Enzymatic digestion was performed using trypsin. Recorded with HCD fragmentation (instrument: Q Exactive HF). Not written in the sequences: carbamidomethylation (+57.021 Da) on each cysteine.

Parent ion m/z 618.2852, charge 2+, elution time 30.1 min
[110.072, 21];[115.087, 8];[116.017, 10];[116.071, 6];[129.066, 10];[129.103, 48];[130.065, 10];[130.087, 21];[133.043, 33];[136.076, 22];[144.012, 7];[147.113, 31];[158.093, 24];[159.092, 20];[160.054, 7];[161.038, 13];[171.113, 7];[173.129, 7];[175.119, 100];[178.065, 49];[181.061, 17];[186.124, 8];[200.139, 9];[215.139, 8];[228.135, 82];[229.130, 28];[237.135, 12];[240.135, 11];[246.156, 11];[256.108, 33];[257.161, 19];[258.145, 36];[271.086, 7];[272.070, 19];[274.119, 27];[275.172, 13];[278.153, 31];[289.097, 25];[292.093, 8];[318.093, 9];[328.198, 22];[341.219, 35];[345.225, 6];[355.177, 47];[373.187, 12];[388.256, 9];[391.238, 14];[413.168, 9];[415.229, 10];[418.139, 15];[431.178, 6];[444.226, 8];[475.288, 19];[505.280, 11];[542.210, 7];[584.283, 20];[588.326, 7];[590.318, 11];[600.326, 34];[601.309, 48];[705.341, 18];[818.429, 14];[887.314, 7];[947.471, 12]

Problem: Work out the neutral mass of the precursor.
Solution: First m/z − 1.00728, then × 2: 1234.556 Da.

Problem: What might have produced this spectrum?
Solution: CQELDDSLQK
Confidence: 99%

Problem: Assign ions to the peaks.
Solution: {"y1-H2O": 129.103, "y1-NH3": 130.087, "a1": 133.043, "y1": 147.113, "y2-H2O": 257.161, "y2-NH3": 258.145, "b2-H2O": 271.086, "b2-NH3": 272.070, "y2": 275.172, "b2": 289.097, "internal DDS": 318.093, "y3": 388.256, "b3": 418.139, "internal LDDS": 431.178, "y4": 475.288, "y5": 590.318, "y6": 705.341, "y7": 818.429, "y8": 947.471}

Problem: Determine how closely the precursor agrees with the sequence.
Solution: The m/z should be 618.2823 in theory, so the error is +4.8 ppm.

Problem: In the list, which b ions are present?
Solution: b2 and b3.